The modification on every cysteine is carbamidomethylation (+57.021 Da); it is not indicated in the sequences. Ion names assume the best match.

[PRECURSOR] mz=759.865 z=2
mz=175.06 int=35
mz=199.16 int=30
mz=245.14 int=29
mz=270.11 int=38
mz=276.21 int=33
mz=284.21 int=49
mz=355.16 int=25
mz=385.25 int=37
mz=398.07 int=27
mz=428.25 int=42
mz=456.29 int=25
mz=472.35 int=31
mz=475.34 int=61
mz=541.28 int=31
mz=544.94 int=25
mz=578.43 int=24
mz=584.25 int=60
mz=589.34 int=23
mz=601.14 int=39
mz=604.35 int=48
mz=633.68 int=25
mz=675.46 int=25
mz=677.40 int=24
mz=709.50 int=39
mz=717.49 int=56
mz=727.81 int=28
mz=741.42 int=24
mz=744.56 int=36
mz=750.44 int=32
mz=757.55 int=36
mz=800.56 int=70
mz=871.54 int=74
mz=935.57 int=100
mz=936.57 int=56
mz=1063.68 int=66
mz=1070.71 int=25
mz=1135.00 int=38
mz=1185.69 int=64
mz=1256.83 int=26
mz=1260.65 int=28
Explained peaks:
ion	m/z
y1 +R	175.06
y2 +T	276.21
y5 +AGA	475.34
y6 +E	604.35
y7 +I	717.49
y9 +AM(ox)	935.57
y10 +Q	1063.68
y14++	709.50
b2 +TP	199.16
b3 +A	270.11
b4 +D	385.25
b5 +A	456.29
b6 +Q	584.25
a5	428.25
prec-H2O++	750.44
y9 iso1	936.57
Putative peptide: TPADAQAM(ox)IEAGATR - near certain, 99%
Modifications: oxidation on M8; Molecular formula: C61H103N19O24S; Monoisotopic mass: 1517.7144 Da; Matched intensity: 48%; From protein: Deoxyribose-phosphate aldolase (deoC, Q9RV25); Protein's organism: Deinococcus radiodurans; Measured neutral mass: 1517.715 Da; Residues the ladder does not order: A7-M8, A11-A13

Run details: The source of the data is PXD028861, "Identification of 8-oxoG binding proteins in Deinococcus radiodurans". Organism of origin: Deinococcus radiodurans R1 = ATCC 13939 = DSM 20539. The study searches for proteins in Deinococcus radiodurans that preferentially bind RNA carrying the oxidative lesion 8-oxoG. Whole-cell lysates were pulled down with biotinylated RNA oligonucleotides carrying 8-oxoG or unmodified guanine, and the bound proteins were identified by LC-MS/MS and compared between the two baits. Sample conditions: strain: R1 (ATCC 13939); material: whole-cell lysate; genotype: wild type; treatment: 8-oxoG-modified RNA bait; medium: TGY; time: harvested at OD600 0.8; extract: RNA affinity pull-down eluate. The peptides result from digestion with trypsin. Ion dissociation was performed by HCD. The fragment scans are low resolution (about ±0.5 m/z).